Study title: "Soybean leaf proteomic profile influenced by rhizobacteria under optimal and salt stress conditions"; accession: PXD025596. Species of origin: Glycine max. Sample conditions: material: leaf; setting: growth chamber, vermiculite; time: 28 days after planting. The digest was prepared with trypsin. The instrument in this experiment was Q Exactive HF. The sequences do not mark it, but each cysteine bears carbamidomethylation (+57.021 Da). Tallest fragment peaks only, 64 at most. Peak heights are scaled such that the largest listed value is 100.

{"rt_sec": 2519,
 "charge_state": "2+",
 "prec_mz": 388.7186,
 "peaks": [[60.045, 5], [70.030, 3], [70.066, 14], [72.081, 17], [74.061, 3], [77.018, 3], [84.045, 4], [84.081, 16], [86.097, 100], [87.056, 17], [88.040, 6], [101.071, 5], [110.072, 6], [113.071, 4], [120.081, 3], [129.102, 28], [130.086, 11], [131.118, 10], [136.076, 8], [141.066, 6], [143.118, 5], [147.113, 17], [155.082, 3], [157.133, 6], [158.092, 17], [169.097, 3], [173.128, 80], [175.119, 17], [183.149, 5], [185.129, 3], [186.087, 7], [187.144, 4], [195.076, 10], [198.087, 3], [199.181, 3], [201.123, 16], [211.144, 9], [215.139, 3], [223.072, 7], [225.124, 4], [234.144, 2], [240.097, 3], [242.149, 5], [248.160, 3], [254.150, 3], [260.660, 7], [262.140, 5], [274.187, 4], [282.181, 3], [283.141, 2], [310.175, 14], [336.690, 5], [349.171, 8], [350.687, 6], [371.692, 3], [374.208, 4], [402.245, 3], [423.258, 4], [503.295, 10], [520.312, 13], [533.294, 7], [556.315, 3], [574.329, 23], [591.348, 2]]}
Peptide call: NAAPLYK, probability 0.98
Modified residues: none | Monoisotopic mass: 775.4228 Da | Error: -0.2 ppm | Share of listed intensity explained: 48% | Order not shown by the fragments: N1-A2
Peaks accounted for: [(70.066, "imm(P)"), (84.081, "imm(K-17)"), (86.097, "imm(L/I)"), (87.056, "a1"), (129.102, "y1-18"), (130.086, "y1-17"), (136.076, "imm(Y)"), (147.113, "y1"), (158.092, "a2"), (169.097, "AP internal"), (183.149, "PL-28 internal"), (186.087, "b2"), (211.144, "PL internal"), (240.097, "b3-17"), (260.660, "y4^2"), (282.181, "APL internal"), (310.175, "y2"), (374.208, "PLY internal"), (423.258, "y3"), (520.312, "y4"), (591.348, "y5")]